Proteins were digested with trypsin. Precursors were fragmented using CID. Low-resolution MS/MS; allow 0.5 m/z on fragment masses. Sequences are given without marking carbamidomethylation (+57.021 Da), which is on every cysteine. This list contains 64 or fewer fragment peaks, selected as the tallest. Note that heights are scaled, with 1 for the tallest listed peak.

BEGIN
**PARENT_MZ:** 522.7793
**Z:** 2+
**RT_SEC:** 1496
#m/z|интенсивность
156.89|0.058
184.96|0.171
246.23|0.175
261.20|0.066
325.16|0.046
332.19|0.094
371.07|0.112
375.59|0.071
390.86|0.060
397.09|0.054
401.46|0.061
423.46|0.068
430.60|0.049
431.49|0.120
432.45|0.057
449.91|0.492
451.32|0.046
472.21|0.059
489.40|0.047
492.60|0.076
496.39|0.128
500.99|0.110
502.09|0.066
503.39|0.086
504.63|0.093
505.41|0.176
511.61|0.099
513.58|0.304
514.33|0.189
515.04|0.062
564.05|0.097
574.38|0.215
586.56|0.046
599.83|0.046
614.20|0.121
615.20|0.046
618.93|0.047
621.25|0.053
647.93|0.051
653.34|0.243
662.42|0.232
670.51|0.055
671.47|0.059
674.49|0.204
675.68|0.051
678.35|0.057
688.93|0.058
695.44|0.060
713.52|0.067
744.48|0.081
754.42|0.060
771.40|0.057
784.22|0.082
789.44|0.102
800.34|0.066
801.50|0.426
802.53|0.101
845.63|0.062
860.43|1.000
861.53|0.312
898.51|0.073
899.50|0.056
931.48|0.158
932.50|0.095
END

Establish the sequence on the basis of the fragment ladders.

The precursor m/z of 522.7793 at charge 2+ translates to a neutral mass of 1043.544 Da.

With water plus a proton (19.018) as the starting point, the y ladder from the C-terminus reads:
y2 261.20: +242.18 = a mass that would fit E + L/I, or K/Q + N
y3 332.19: +70.99 = A
y4 431.49: +99.30 = V
y6 674.49: +243.00 = a mass that would fit D + K/Q, or E + N, or G + W, or R + S
y7 789.44: +114.95 = D
y8 860.43: +70.99 = A
y9 931.48: +71.05 = A
Whole peptide (MH+) minus the last y ion: 113.07 = L/I

b series, read from the N-terminus, starting from a proton (1.007):
b2 184.96: +183.95 = a mass that would fit A + L/I, or P + S
b 371.07: +186.11 = a mass that would fit W, or A + D, or E + G, or S + V
b 614.20: +243.13 = a mass that would fit D + K/Q, or E + N, or G + W, or R + S
b 713.52: +99.32 = V
b 784.22: +70.70 = A
b 898.51: +114.29 = N
From: last b ion; to: whole peptide (MH+ - H2O); difference: 128.03 = K/Q

Sequence with mass gaps: LAAD{243.13}VAN(K/Q). L stands for leucine or isoleucine, which have the same mass.

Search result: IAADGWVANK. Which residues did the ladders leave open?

Gap 243.13 -> GW (243.101)
Its calculated mass is 1043.540 Da, and the precursor gives 1043.544.

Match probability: 0.99
Assigned peaks:
* 184.96 = b2
* 261.20 = y2
* 332.19 = y3
* 371.07 = b4
* 431.49 = y4
* 513.58 = precursor-H2O²⁺
* 614.20 = b6
* 615.20 = b6 M+1
* 674.49 = y6
* 675.68 = y6 M+1
* 695.44 = b7-H2O
* 713.52 = b7
* 771.40 = y7-H2O
* 784.22 = b8
* 789.44 = y7
* 860.43 = y8
* 861.53 = y8 M+1
* 898.51 = b9
* 931.48 = y9
* 932.50 = y9 M+1